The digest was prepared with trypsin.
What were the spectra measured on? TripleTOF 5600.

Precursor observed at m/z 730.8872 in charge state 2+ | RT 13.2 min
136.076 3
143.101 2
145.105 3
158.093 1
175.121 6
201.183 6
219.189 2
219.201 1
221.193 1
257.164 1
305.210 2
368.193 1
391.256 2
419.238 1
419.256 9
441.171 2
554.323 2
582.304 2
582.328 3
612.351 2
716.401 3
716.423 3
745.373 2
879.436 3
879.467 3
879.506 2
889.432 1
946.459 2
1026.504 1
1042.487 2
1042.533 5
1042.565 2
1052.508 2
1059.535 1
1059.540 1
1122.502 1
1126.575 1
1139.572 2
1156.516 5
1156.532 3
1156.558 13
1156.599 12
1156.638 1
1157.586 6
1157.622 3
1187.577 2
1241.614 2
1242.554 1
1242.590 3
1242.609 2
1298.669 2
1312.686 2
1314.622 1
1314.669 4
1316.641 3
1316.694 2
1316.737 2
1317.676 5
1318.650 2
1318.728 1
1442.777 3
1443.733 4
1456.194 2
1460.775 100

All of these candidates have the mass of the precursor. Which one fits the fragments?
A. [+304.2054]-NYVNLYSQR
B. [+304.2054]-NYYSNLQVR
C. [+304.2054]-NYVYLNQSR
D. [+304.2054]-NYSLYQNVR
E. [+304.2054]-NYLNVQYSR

Option B.

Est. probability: 99%
Peak assignments: 1460.78 (p), 419.26 (b1), 175.12 (y1), 1042.53 (y8), 582.33 (b2), 716.40 (y6), 136.08 (Y immonium), 879.47 (y7), 946.46 (b5), 305.21 (intact tag), 554.32 (a2), 745.37 (b3), 612.35 (y5-NH3), 1187.58 (b7), 391.26 (a1), 158.09 (y1-NH3), 1059.54 (b6), 257.16 (y2-NH3)